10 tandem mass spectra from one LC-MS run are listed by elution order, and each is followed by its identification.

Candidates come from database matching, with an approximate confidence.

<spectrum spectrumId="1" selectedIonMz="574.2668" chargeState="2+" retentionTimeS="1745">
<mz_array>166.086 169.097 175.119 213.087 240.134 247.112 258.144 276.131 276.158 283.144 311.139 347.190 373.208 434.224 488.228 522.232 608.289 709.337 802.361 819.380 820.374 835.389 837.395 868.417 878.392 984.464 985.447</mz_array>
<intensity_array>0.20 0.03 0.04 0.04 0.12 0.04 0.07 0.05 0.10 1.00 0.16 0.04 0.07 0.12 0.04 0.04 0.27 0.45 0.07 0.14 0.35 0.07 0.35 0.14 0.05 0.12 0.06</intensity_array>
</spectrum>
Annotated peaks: 276.158 is y2 +EK | 347.190 is y3 +A | 434.224 is y4 +S | 608.289 is y6 +SS | 709.337 is y7 +T | 837.395 is y8 +Q | 984.464 is y9 +F | 311.139 is b2 +YF | 258.144 is y2-H2O | 819.380 is y8-H2O | 820.374 is y8-NH3 | 522.232 is b4-H2O | 283.144 is a2
Peptide candidates: {"YFQTSSSAEK": "99%"}

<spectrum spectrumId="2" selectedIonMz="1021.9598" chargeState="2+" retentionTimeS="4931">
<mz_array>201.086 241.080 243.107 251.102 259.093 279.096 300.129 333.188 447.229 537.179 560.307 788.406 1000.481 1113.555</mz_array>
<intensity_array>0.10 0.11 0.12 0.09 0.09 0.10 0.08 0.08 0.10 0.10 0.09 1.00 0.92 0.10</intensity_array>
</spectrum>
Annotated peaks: 333.188 is y3 +TGR | 447.229 is y4 +N | 560.307 is y5 +L | 788.406 is y7 +PM | 1000.481 is y9 +PD | 1113.555 is y10 +L | 243.107 is b2 +NQ | 300.129 is b3 +G
Peptide candidates: {"NQGADSDNQLPDPMLNTGR": "90%"}

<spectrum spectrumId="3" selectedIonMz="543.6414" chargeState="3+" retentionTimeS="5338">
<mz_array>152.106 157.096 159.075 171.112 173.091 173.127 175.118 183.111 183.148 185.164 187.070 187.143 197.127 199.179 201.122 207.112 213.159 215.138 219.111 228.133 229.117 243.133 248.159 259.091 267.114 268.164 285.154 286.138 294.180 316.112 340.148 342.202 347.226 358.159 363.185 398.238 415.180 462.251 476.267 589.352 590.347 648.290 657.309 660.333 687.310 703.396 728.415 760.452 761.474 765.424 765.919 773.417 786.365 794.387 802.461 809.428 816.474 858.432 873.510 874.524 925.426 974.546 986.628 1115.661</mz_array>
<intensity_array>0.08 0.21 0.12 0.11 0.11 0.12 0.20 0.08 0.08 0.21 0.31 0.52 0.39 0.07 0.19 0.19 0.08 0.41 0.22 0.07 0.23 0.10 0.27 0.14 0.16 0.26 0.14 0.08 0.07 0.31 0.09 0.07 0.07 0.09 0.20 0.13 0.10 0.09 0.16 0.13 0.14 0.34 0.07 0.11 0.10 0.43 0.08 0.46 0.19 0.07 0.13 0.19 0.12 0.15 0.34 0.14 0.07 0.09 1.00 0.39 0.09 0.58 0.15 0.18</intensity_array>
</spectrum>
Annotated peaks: 347.226 is y3 +TVK | 462.251 is y4 +D | 590.347 is y5 +K | 760.452 is y7 +GI | 1115.661 is y10 +EII | 765.424 is y14 2+ | 157.096 is b2 +VG | 286.138 is b3 +E | 415.180 is b4 +E
Peptide candidates: {"VGEEVEIIGIKDTVK": "90%"}

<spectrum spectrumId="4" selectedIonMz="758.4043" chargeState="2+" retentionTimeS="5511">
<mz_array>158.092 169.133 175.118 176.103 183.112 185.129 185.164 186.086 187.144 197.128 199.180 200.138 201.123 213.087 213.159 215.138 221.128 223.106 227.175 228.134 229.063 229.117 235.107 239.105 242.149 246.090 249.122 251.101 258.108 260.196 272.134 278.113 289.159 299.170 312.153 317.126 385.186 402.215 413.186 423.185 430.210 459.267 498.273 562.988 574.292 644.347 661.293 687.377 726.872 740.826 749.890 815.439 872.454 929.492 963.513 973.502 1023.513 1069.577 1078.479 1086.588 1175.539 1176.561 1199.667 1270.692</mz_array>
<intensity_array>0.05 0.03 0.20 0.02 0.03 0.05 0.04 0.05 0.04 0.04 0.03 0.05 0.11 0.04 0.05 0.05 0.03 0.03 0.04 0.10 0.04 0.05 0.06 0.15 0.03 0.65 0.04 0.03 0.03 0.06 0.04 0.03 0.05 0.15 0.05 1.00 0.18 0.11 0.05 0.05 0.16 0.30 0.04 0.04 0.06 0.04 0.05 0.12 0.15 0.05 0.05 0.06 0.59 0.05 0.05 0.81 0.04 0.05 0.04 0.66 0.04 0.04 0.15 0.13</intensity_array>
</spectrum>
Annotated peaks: 175.118 is y1 +R | 289.159 is y2 +N | 459.267 is y4 +AV | 574.292 is y5 +D | 687.377 is y6 +I | 815.439 is y7 +Q | 872.454 is y8 +G | 973.502 is y9 +T | 1086.588 is y10 +L | 1199.667 is y11 +L | 1270.692 is y12 +A | 246.090 is b2 +MN | 317.126 is b3 +A | 430.210 is b4 +L | 644.347 is b6 +LT | 158.092 is y1-NH3 | 272.134 is y2-NH3 | 229.063 is b2-NH3 | 413.186 is b4-NH3 | 402.215 is a4 | 749.890 is prec-NH3 2+ | 185.129 is int AL | 186.086 is int NA | 187.144 is int LT-CO | 197.128 is int LT-H2O | 199.180 is int LL-CO | 201.123 is int ID-CO | 215.138 is int LT | 227.175 is int LL | 229.117 is int ID | 242.149 is int QI | 299.170 is int NAL
Peptide candidates: {"MNALLTGQIDAVNR": "99%"}

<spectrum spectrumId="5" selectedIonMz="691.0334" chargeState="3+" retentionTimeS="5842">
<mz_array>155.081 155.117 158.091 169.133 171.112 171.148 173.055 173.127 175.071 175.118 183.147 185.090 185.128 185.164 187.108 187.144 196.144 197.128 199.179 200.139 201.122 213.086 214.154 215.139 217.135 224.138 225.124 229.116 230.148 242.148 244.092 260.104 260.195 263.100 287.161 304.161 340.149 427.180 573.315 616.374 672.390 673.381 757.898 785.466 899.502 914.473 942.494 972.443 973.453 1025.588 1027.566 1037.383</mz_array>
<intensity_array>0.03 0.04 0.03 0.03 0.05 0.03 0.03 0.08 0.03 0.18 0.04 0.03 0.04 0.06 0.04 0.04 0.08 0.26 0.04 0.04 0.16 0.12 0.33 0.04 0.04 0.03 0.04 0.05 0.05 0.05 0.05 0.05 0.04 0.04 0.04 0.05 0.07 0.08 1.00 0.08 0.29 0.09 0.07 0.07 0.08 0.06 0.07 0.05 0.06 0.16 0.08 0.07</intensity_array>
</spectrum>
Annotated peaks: 175.118 is y1 +R | 573.315 is y5 | 287.161 is y5 2+ | 785.466 is y7 +IV | 899.502 is y8 +N | 1027.566 is y9 +Q | 757.898 is y13 2+ | 242.148 is b2 +QI | 158.091 is y1-NH3 | 224.138 is b2-H2O | 225.124 is b2-NH3 | 340.149 is b3-NH3 | 427.180 is b4-NH3 | 214.154 is a2 | 169.133 is int VP-CO | 173.127 is int SI-CO | 197.128 is int VP | 201.122 is int SI | 229.116 is int ID | 230.148 is int TK
Peptide candidates: {"QIDSIEETKQNIVPLMGR": "90%"}

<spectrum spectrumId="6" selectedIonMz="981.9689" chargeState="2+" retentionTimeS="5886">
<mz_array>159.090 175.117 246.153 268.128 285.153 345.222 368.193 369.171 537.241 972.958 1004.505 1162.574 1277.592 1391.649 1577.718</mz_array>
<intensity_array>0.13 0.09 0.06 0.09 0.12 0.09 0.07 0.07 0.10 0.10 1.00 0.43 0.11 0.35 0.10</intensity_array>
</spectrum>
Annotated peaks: 175.117 is y1 +R | 246.153 is y2 +A | 345.222 is y3 +V | 1004.505 is y9 | 1162.574 is y11 +GT | 1277.592 is y12 +D | 1391.649 is y13 +N | 1577.718 is y14 +W | 285.153 is b3 +QGV | 268.128 is b3-NH3 | 368.193 is b4-H2O | 369.171 is b4-NH3 | 972.958 is prec-H2O 2+ | 159.090 is immonium W
Peptide candidates: {"QGVTWNDGTPFTAQDVAR": "99%"}

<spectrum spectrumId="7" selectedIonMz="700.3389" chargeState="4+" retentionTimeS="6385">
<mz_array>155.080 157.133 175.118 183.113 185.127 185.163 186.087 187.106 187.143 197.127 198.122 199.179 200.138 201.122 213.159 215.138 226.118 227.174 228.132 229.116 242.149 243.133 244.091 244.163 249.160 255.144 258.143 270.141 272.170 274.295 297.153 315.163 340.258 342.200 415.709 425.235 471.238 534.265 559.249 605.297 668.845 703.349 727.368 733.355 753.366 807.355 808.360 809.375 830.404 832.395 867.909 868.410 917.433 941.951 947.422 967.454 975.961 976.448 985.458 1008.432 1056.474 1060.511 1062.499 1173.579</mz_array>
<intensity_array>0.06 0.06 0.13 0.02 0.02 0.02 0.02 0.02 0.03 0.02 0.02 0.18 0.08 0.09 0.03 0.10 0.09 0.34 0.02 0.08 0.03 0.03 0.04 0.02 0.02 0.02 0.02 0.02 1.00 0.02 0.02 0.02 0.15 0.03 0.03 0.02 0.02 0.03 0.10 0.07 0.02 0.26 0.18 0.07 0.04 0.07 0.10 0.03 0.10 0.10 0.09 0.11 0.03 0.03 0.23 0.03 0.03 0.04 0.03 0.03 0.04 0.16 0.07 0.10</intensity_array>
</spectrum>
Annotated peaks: 175.118 is y1 +R | 272.170 is y2 +P | 534.265 is y4 +FD | 605.297 is y5 +A | 733.355 is y7 +GA | 830.404 is y8 +P | 415.709 is y8 2+ | 917.433 is y9 +S | 228.132 is b2 +NL | 727.368 is b6 | 753.366 is b13 2+ | 867.909 is b15 2+ +ND | 255.144 is y2-NH3 | 975.961 is b17-H2O 2+ | 976.448 is b17-NH3 2+ | 200.138 is a2 | 226.118 is int PGA | 297.153 is int PGAA | 342.200 is int LLD | 559.249 is int PGAAFD | 868.410 is b15 2+ 13C
Peptide candidates: {"NLLDRDPPFTAHQNDFSPGAAFDPR": "90%"}

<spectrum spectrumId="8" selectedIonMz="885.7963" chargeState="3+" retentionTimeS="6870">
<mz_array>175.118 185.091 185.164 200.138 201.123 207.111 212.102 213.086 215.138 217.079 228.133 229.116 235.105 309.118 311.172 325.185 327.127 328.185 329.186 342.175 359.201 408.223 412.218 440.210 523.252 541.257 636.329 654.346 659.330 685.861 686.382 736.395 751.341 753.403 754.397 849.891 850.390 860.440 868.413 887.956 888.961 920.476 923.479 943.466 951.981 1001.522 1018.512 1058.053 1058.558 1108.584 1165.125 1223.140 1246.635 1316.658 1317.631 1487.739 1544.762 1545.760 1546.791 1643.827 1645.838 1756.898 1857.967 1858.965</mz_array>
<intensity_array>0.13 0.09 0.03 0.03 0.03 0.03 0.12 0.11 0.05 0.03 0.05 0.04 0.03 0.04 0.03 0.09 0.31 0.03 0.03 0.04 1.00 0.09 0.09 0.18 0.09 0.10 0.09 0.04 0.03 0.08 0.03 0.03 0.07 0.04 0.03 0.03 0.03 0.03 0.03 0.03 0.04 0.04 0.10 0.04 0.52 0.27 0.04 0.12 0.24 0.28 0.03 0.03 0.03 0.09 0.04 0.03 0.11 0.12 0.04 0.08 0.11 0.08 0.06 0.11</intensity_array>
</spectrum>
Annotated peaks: 175.118 is y1 +R | 359.201 is y3 +PS | 686.382 is y6 +LVD | 920.476 is y8 +YA | 887.956 is y17 2+ | 923.479 is y18 2+ +A | 951.981 is y19 2+ +G | 1001.522 is y20 2+ +V | 1058.053 is y21 2+ +L | 1108.584 is y22 2+ +T | 1165.125 is y23 2+ +L | 213.086 is b2 +DP | 327.127 is b3 +N | 440.210 is b4 +L | 541.257 is b5 +T | 654.346 is b6 +L | 753.403 is b7 +V | 342.175 is y3-NH3 | 1756.898 is y17-H2O | 943.466 is y19-NH3 2+ | 309.118 is b3-H2O | 523.252 is b5-H2O | 636.329 is b6-H2O | 736.395 is b7-NH3 | 185.091 is a2 | 412.218 is a4 | 200.138 is int NL-CO | 207.111 is int YA-CO | 212.102 is int PN | 215.138 is int LT | 228.133 is int NL | 235.105 is int YA | 325.185 is int PNL | 328.185 is int LVD | 1058.558 is y21 2+ 13C
Peptide candidates: {"DPNLTLVGAGTTLGGRPDYALVDPSR": "90%"}

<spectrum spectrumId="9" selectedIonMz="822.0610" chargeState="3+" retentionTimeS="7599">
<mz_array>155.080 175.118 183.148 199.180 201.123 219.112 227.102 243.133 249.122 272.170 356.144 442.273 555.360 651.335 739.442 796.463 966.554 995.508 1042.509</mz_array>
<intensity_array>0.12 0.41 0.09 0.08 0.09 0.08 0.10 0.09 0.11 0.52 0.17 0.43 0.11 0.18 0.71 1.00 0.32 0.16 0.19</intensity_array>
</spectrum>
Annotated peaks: 175.118 is y1 +R | 272.170 is y2 +P | 442.273 is y4 +AV | 555.360 is y5 +I | 739.442 is y7 +PS | 796.463 is y8 +G | 155.080 is int GP | 201.123 is int SI | 219.112 is int FA | 227.102 is int PE | 356.144 is int PEE
Peptide candidates: {"FDGFAVAGC[Carbamidomethyl]SPEEMGIGPSIAVPR": "90%"}

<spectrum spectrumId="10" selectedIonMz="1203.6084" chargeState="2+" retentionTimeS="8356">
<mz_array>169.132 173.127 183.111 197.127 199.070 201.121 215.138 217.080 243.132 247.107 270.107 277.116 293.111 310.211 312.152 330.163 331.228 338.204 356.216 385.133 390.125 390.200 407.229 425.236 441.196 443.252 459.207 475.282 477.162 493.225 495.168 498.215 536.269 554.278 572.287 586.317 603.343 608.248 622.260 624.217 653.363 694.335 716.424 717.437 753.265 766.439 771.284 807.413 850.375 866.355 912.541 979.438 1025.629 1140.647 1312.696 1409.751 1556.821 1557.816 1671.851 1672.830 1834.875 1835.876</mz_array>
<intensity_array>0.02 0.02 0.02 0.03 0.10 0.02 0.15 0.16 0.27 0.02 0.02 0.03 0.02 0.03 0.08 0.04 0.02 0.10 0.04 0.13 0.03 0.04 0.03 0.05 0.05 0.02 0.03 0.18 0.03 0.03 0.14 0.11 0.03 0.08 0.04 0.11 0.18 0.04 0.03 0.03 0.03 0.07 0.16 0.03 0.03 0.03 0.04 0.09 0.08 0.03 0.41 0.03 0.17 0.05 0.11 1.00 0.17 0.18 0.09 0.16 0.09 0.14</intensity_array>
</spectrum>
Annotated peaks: 331.228 is y3 +ALK | 475.282 is y5 +GS | 603.343 is y6 +Q | 716.424 is y7 +I | 912.541 is y9 +PV | 1025.629 is y10 +L | 1140.647 is y11 +D | 1312.696 is y13 +GD | 1409.751 is y14 +P | 1556.821 is y15 +F | 1671.851 is y16 +D | 243.132 is b2 +EL | 356.216 is b3 +L | 443.252 is b4 +S | 572.287 is b5 +E | 850.375 is b7 +YD | 586.317 is y6-NH3 | 338.204 is b3-H2O | 425.236 is b4-H2O | 554.278 is b5-H2O | 979.438 is b8-H2O | 215.138 is a2 | 169.132 is int PV-CO | 173.127 is int LS-CO | 183.111 is int LS-H2O | 197.127 is int PV | 199.070 is int SE-H2O | 201.121 is int LS | 217.080 is int SE | 270.107 is int PGD | 293.111 is int EY | 310.211 is int LPV | 312.152 is int LSE-H2O | 330.163 is int LSE | 385.133 is int PGDD | 441.196 is int DDLP | 493.225 is int LSEY | 495.168 is int SEYD | 498.215 is int PGDDL | 1557.816 is y15 13C
Peptide candidates: {"ELLSEYDFPGDDLPVIQGSALK": "99%"}

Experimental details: The protease here was trypsin. Instrument | Q Exactive.